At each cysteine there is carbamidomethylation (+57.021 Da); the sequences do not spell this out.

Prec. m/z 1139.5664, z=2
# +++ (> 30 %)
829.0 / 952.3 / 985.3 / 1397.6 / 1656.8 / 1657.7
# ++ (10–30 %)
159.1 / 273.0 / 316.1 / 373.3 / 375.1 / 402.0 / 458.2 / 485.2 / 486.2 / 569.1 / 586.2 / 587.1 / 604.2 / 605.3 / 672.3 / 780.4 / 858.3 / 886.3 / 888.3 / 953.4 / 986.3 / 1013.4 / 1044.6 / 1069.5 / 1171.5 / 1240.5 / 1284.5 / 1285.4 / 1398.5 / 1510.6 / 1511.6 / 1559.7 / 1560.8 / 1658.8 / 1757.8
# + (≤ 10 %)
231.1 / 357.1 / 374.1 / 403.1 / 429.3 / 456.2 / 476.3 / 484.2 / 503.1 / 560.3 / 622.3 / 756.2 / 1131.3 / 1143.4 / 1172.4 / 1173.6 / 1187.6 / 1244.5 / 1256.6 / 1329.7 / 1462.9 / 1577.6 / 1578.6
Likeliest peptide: QGSFTTPPCEECIVWLLLK 0.99
Modified residues: only the fixed ones; Error: +0.4 ppm; Bonds covered: 9 of 18; Species: Homo sapiens; Neutral mass: 2277.118 Da; Cleavage: one end was not made by the enzyme; Residues the ladder does not order: Q1-S3, F4-T5, P8-E10, C12-V14, L17-K19
Assignments:
imm W: 159.1
b3: 273.0
y3: 373.3
y4: 486.2
b5-H2O: 503.1
b6-H2O: 604.2
b6: 622.3
y5: 672.3
y12++: 780.4
y13++: 829.0
y8: 1044.6
y9: 1173.6
y12: 1559.7
y12 iso1: 1560.8
y13: 1656.8
y13 iso1: 1657.7
y14: 1757.8

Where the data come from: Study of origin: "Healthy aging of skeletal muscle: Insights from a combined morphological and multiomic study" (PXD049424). Origin (species): Homo sapiens. Cryosections lysed in SDS buffer with sonication, reduced (TCEP), alkylated (IAA), S-Trap trypsin digestion; nano-LC C18 120 min gradient, DIA acquisition on Orbitrap with iRT standards; MaxQuant library-based LFQ. Sample details: material: skeletal muscle biopsy; clinical group: healthy (no neuromuscular disorder); extract: whole tissue protein lysate, tryptic digest. Digest: trypsin. Acquired on Orbitrap Fusion Lumos with HCD. MS2 resolution: low (0.5 m/z tolerance).